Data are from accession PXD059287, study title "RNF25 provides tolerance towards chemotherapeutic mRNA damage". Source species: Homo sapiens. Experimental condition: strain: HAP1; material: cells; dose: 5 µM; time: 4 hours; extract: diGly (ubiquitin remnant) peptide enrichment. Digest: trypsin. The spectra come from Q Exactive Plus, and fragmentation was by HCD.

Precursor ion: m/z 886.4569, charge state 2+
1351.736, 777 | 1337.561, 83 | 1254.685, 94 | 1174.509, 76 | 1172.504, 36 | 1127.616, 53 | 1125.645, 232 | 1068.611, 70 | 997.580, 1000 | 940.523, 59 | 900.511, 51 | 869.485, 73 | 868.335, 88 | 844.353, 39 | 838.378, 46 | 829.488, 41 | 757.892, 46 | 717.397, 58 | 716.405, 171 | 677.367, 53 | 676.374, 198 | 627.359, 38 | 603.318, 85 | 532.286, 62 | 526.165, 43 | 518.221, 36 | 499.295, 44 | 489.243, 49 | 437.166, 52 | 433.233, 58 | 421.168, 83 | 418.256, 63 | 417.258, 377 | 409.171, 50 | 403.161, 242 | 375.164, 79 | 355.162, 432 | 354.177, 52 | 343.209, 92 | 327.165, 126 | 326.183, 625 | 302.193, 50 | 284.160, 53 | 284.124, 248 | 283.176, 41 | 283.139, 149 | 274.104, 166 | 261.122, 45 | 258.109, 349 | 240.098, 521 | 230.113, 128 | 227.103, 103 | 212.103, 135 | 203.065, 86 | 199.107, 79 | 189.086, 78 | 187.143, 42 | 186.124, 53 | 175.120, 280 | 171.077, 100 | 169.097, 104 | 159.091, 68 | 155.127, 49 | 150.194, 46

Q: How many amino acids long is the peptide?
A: The peptide is 16 residues long.

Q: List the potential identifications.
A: {"[Acetyl]-AGSYPEGAPAILADK[GG]R": "firm, 99%"}

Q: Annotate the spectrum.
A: int. AP at 169.10, b2 at 171.08, y1 at 175.12, int. PE-CO at 199.11, int. PE at 227.10, a3 at 230.11, b3-H2O at 240.10, b3 at 258.11, int. YP at 261.12, int. PEG at 284.12, int. PEGA at 355.16, b4-H2O at 403.16, y2 at 417.26, b4 at 421.17, y8(2+) at 499.30, b5 at 518.22, y3 at 532.29, y4 at 603.32, y12(2+) at 676.37, y5 at 716.41, y13(2+) at 757.89, y6 at 829.49, y8 at 997.58, y9 at 1068.61, y10 at 1125.65, y11 at 1254.69, y12 at 1351.74

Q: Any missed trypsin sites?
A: Missed cleavages: none.